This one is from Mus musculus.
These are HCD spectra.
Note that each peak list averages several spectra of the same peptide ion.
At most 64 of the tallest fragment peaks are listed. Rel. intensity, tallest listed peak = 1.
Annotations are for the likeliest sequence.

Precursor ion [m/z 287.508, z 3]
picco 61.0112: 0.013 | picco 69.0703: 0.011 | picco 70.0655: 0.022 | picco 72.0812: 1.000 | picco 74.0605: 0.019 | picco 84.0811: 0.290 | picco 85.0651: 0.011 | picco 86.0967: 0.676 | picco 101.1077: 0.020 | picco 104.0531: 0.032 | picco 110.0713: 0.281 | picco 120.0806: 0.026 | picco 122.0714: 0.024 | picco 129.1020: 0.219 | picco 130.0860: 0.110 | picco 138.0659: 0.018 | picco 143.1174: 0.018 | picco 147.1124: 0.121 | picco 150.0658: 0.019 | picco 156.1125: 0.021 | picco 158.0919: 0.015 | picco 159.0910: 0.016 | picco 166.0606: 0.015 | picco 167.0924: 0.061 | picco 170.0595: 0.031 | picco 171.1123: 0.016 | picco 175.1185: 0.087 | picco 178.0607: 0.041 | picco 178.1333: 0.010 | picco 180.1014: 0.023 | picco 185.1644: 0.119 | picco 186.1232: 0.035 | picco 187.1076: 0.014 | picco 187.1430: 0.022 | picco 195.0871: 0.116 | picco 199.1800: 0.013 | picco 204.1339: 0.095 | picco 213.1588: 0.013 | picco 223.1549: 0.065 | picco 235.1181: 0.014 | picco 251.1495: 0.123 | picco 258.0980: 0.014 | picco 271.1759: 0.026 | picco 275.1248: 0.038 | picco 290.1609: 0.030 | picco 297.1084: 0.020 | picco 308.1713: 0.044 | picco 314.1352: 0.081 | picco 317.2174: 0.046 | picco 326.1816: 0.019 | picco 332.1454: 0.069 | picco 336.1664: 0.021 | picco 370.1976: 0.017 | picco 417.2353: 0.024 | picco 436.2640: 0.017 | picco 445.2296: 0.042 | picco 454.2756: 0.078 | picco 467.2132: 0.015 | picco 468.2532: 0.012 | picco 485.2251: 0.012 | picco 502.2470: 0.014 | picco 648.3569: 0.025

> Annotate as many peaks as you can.
147.1124 (y1), 74.0605 (y1++), 204.1339 (y2), 317.2174 (y3), 454.2756 (y4), 648.3569 (y6), 213.1588 (b2), 129.1020 (y1-H2O), 130.0860 (y1-NH3), 186.1232 (y2-H2O), 187.1076 (y2-NH3), 436.2640 (y4-H2O), 185.1644 (a2), 143.1174 (internal LG-CO), 167.0924 (internal GH-CO), 171.1123 (internal LG), 195.0871 (internal GH), 223.1549 (internal HL-CO), 251.1495 (internal HL), 275.1248 (internal HH), 308.1713 (internal LGH), 332.1454 (internal GHH), 445.2296 (internal LGHH), 72.0812 (imm V), 84.0811 (imm K-NH3), 86.0967 (imm L/I), 101.1077 (imm K), 110.0713 (imm H)

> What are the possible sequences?
* VLGHHLGK | 99%

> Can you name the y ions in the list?
y1, y2, y3, y4 and y6.

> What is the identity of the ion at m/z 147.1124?
The ion y1 gives the peak at m/z 147.1124; it corresponds to the last residue (K), charge 1+.